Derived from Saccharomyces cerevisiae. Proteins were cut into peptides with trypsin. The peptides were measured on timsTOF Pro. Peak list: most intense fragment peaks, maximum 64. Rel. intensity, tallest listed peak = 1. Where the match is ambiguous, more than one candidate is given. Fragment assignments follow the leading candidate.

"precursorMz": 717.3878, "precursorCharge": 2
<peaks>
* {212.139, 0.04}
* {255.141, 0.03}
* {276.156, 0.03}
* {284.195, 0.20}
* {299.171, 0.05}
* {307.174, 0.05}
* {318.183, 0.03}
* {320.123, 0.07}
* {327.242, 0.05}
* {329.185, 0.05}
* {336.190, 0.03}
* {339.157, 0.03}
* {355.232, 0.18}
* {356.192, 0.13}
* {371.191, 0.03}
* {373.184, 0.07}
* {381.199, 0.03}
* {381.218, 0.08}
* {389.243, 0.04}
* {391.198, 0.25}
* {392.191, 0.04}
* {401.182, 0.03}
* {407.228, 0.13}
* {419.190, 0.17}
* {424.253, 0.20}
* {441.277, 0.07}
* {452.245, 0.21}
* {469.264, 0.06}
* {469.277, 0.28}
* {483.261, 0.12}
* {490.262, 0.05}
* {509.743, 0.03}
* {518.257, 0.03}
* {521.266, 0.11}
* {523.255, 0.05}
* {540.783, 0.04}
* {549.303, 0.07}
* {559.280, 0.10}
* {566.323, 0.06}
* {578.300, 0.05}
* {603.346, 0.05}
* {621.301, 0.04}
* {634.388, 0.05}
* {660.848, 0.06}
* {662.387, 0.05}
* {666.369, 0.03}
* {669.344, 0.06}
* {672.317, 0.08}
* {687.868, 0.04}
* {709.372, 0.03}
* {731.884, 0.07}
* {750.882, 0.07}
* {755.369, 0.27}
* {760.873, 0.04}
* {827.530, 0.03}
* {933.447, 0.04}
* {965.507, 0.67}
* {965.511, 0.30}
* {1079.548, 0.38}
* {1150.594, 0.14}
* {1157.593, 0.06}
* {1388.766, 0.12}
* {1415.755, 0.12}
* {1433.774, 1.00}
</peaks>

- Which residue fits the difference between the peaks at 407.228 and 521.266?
  The distance between the peaks is 114.038, which fits the residue mass of asparagine (N), 114.043.

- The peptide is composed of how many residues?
  It has 13 residues.

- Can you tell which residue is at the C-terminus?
  Lysine [K].

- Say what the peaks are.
  y3 +PYK: 407.228
y4 +N: 521.266
y6 +SF: 755.369
y8 +PI: 965.507
y8++: 483.261
y9 +N: 1079.548
y10 +A: 1150.594
y12++ +GI: 660.848
b3 +LGI: 284.195
b4 +A: 355.232
b5 +N: 469.277
b6 +P: 566.323
b5-NH3: 452.245
b6-NH3: 549.303
b7-NH3: 662.387
a5: 441.277
prec: 1433.774
internal-IAN: 299.171
internal-GIAN: 356.192

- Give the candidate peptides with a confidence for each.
  LGIANPISFNPYK - 90%